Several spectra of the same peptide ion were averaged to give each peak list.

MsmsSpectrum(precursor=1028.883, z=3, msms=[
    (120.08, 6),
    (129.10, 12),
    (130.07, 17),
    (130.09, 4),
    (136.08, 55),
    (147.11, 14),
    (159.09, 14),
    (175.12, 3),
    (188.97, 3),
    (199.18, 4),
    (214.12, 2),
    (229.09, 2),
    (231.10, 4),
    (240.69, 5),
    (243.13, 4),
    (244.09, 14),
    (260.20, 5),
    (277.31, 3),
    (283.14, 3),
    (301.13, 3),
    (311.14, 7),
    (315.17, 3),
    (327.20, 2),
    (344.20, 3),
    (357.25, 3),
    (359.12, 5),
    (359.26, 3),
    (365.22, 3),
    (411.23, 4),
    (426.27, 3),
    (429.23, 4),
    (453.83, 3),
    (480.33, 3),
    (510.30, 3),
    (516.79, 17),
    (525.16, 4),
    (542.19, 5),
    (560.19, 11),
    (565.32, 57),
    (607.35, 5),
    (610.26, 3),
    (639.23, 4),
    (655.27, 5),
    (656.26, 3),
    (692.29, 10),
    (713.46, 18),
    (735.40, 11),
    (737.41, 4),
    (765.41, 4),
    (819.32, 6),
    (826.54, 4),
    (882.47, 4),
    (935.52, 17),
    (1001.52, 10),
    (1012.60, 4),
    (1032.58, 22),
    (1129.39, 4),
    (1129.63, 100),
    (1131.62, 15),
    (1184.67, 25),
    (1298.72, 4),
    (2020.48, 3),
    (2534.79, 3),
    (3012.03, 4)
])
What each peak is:
  147.11 y1 +K
  260.20 y2 +I
  359.26 y3 +V
  713.46 y7
  826.54 y8 +I
  1012.60 y10 +GE
  1184.67 y12 +N(deam)G
  244.09 b3 +GDA
  692.29 b7
  129.10 y1-H2O
  130.09 y1-NH3
  1131.62 y22-H2O^2
  359.12 int. N(deam)GGE
  429.23 int. SILD
  136.08 Imm-Y
Candidates:
1. GDAVADYIIDNVSILDLIN(deam)GGEISGPIVIK (90%)
PTMs: deamidation on N19; Elemental formula: C138H226N32O47; Intensity explained: 32%; Cleavages seen: 9 of 29; Source protein: Adenine deaminase (ade, P31441); Species: Escherichia coli; Order not fixed by the main ion series: G1-A3, V4-Y7, I8-I18, N19-G20, G21-E22, S24-I27

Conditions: Sample species: Escherichia coli. Fragmentation type: HCD.